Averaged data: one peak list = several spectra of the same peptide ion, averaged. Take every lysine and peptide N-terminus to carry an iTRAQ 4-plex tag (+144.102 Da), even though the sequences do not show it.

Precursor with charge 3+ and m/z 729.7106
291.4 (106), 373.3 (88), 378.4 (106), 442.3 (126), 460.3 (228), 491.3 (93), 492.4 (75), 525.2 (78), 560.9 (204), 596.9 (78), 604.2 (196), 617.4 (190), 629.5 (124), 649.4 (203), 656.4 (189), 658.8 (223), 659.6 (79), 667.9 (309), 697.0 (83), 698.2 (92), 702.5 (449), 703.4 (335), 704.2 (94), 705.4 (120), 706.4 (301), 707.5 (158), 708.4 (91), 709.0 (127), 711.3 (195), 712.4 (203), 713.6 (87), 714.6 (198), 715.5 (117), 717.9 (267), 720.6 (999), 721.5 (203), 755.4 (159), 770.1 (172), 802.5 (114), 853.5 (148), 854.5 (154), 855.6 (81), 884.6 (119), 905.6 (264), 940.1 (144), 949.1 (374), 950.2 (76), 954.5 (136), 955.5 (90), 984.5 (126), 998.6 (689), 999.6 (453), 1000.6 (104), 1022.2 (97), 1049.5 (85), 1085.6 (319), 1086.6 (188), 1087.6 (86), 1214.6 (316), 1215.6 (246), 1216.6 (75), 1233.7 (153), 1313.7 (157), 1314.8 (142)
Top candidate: QIEEYGGQAITFGGDVSK [high, 90%]
Mods: only the fixed ones
Explained intensity: 28%
Bond coverage: 7 of 17
Protein match: 3-oxoacyl-[acyl-carrier-protein] reductase, chloroplastic (At1g24360, P33207)
Position in protein: 120-137
Order taken from the database: Q1-Q8, A9-I10, G14-V16
Ions assigned: 291.4 [y1], 378.4 [y2], 460.3 [y3-17], 560.9 [b9^2 or y10-18^2], 617.4 [b10^2], 649.4 [y5], 667.9 [b11^2], 706.4 [y6], 707.5 [y6 isotope], 770.1 [b13^2], 853.5 [y7], 905.6 [b16^2], 940.1 [b17-18^2], 949.1 [b17^2], 954.5 [y8], 955.5 [y8 isotope], 1049.5 [b8], 1233.7 [b10]

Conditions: The sample is from Arabidopsis thaliana. Frag. method: CID. Expect fragment mass errors of up to 0.5 m/z.